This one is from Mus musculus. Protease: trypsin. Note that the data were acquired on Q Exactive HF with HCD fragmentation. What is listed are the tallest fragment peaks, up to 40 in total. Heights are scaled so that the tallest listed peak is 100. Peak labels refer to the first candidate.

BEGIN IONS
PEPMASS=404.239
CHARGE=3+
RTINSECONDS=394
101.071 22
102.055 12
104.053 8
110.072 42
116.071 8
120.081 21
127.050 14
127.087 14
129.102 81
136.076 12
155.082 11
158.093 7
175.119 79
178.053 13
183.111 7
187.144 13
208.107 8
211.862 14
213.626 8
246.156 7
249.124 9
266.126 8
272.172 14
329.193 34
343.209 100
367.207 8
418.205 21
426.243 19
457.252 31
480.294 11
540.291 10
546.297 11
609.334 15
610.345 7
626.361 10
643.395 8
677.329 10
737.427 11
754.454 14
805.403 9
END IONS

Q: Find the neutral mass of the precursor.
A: Subtract 1.00728 from the m/z and multiply the result by 3: 1209.695 Da.

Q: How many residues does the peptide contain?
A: Length: 10 residues.

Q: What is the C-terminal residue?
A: Arginine, i.e. R.

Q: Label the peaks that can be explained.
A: 175.119 (y1), 246.156 (y2), 343.209 (y3), 457.252 (y4), 626.361 (b5), 754.454 (b6), 158.093 (y1-NH3), 367.207 (b3-NH3), 480.294 (b4-NH3), 609.334 (b5-NH3), 737.427 (b6-NH3), 426.243 (b7-NH3++), 101.071 (a1), 102.055 (immonium E)

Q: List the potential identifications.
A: QVRIEKNPAR, probability 99%

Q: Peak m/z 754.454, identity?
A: The signal at m/z 754.454 corresponds to b6, namely the first 6 residues (QVRIEK), charge 1+.

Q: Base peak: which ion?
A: Peak at m/z 343.209, assigned y3: the last 3 residues (PAR), charge 1+.